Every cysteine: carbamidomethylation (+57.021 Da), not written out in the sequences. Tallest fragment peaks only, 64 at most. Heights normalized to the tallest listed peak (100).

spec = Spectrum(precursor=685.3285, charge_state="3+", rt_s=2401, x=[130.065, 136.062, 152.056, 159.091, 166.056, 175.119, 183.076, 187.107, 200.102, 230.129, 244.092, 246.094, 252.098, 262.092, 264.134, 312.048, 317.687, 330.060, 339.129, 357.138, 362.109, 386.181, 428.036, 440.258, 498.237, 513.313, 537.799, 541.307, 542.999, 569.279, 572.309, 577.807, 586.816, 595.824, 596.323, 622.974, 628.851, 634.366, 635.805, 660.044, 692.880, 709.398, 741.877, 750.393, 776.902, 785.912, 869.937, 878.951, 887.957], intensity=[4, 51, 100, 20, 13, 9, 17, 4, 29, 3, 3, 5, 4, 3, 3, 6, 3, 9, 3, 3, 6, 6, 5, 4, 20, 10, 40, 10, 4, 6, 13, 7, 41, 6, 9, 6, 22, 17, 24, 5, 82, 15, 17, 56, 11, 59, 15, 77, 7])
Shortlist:
1. AQWADGAIS[Phospho]PNGHRPQLR (confidence 99%)
Chemical formula: C85H133N30O28P; Calculated mass: 2052.9643 Da; Precursor error: -0.3 ppm; Intensity explained: 50%; Cleavages seen: 5 of 17; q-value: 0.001; Observed mass: 2052.964 Da
Fragment ions: immonium W = 159.09, y(1)+ = 175.12, b(2)-NH3+ = 183.08, b(2)+ = 200.10, internal ADG = 244.09, b(3)+ = 386.18, y(4)+ = 513.31, y(9)++ = 537.80, y(10)-H3PO4++ = 572.31, y(11)-H3PO4++ = 628.85, y(13)-H3PO4++ = 692.88, y(14)-H3PO4++ = 750.39, y(15)-H3PO4++ = 785.91, y(16)-H3PO4++ = 878.95

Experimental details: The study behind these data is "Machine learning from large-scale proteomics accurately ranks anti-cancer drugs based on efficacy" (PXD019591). The sample comes from Homo sapiens. Conditions of this sample: material: cancer cell line. The peptides come from proteins digested with trypsin. Instrument used: Q Exactive Plus.